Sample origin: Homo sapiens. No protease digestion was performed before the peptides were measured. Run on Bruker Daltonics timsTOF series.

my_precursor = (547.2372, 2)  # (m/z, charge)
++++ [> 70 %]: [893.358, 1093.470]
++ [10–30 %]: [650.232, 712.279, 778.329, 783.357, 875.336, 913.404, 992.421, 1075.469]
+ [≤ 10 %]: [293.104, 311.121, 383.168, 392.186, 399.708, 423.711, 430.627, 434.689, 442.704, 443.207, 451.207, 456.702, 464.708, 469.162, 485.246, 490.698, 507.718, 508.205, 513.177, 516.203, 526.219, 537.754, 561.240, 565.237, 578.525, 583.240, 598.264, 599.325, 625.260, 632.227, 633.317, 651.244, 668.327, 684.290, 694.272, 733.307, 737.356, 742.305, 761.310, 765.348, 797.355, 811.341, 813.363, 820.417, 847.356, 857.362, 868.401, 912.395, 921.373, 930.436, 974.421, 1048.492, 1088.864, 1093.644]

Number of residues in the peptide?
The peptide is 9 residues long.

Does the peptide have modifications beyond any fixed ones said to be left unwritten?
No reportable modification.

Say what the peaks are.
311.121 [y2] | 513.177 [y4] | 650.232 [y5] | 778.329 [y6] | 893.358 [y7] | 992.421 [y8] | 668.327 [b6] | 783.357 [b7] | 392.186 [b7++] | 912.395 [b8] | 456.702 [b8++] | 632.227 [y5-H2O] | 761.310 [y6-NH3] | 875.336 [y7-H2O] | 974.421 [y8-H2O] | 765.348 [b7-H2O] | 1093.470 [p] | 469.162 [internal-HSDE] | 651.244 [y5 iso1]

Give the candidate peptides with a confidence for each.
TVDKHSDEY
ID confidence: very strong